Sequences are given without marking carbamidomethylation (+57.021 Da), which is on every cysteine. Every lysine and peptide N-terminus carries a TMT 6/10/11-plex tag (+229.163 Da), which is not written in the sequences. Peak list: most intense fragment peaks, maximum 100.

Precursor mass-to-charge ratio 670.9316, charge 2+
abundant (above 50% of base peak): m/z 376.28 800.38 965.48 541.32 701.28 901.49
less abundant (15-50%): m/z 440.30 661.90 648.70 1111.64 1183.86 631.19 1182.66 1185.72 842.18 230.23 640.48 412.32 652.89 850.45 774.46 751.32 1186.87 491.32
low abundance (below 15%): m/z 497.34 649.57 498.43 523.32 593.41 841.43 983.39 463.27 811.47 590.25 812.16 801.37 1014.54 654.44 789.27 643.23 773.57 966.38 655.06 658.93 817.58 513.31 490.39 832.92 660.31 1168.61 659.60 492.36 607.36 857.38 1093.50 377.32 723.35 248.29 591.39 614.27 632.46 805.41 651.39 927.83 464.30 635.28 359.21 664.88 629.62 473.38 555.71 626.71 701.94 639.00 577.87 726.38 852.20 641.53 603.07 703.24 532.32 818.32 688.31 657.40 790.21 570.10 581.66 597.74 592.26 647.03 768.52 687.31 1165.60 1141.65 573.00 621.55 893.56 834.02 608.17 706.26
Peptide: PITPLVDK (very high)
Formula: C57[13C]8H111N11[15N]2O16; Calculated mass: 1339.8481 Da; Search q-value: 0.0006; Taxon: Mus musculus; Observed mass: 1339.849 Da; Residues the ladder does not order: P4-L5
Identified fragments:
| m/z | ion |
|---|---|
| 376.28 | y1 |
| 491.32 | y2 |
| 590.25 | y3 |
| 800.38 | y5 |
| 901.49 | y6 |
| 1014.54 | y7 |
| 440.30 | b2 |
| 541.32 | b3 |
| 751.32 | b5 |
| 850.45 | b6 |
| 965.48 | b7 |
| 359.21 | y1-NH3 |
| 523.32 | b3-H2O |
| 412.32 | a2 |
| 513.31 | a3 |
| 661.90 | precursor-H2O++ |
| 377.32 | y1 isotope |
| 492.36 | y2 isotope |
| 801.37 | y5 isotope |
| 966.38 | b7 isotope |

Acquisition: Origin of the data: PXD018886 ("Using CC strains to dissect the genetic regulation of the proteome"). The sample is from Mus musculus. Sample conditions: material: liver; strain: Collaborative Cross inbred strains (mixed); mixed: 10 Collaborative Cross mice of both sexes plus pooled reference channel. Proteolytic enzyme: trypsin. Spectra were recorded on Orbitrap Fusion Lumos using CID fragmentation. Expect fragment mass errors of up to 0.5 m/z.